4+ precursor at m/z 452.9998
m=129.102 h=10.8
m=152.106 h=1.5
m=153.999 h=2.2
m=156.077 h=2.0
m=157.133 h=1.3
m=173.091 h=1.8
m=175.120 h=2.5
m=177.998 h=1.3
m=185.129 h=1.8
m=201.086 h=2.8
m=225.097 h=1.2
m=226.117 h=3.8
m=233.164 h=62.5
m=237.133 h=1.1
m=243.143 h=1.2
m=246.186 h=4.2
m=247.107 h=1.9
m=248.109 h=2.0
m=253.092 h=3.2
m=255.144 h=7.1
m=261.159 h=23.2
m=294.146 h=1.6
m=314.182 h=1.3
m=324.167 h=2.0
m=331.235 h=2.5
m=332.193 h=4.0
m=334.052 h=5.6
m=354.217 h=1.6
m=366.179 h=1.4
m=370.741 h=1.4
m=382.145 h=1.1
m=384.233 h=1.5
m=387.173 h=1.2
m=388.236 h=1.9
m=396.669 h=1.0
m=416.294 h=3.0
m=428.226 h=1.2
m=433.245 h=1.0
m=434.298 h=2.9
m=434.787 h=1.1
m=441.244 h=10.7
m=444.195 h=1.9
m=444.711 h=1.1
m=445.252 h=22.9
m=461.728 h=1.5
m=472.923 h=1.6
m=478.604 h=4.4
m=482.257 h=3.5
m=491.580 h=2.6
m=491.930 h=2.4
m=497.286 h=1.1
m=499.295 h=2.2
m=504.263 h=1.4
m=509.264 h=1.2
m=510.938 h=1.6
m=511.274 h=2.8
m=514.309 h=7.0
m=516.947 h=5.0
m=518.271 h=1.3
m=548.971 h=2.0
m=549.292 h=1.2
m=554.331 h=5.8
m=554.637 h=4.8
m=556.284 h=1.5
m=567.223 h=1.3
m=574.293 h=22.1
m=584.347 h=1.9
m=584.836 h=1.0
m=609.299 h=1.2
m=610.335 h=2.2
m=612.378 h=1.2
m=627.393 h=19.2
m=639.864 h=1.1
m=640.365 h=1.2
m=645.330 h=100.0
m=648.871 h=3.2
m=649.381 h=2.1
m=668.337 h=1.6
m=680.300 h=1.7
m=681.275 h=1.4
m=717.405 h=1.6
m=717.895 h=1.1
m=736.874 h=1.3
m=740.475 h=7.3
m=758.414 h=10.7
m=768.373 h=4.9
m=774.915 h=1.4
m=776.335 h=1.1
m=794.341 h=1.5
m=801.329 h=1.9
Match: FLDHENANKILNRPK
Posterior probability: 99%
Error: +0.4 ppm; Share of listed intensity explained: 35%; Bonds covered: 9 of 14; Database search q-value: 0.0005; Precursor neutral mass: 1807.970 Da
Peak identities: 129.10 = y1-H2O | 233.16 = a2 | 261.16 = b2 | 314.18 = int(ANK) | 366.18 = int(LDH) | 370.74 = y6++ | 384.23 = int(LNR) | 428.23 = int(NANK) | 434.79 = y7++ | 478.60 = y12+++ | 497.29 = y4-NH3 | 514.31 = y4 | 516.95 = y13+++ | 554.64 = y14+++ | 584.35 = y10++ | 627.39 = y5 | 639.86 = y11-H2O++ | 640.37 = y11-NH3++ | 648.87 = y11++ | 717.41 = y12++ | 740.48 = y6 | 774.92 = y13++

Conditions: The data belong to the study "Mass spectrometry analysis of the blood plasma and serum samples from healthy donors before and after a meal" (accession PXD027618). Taxonomy: Homo sapiens. Healthy donors gave serum before a meal and 3, 5, 7 and 9 h after a meal to follow how microbiota-derived (non-human) peptides in the bloodstream change over time after food intake. Serum peptidomes were searched against a combined human and human-microbiota protein database. Conditions of this sample: material: blood serum; clinical group: healthy; extract: endogenous peptides (below 10 kDa ultrafiltrate, C18 desalted). The peptides under study were measured in the absence of a protease digestion step. Measurements were performed with Q Exactive HF as the instrument.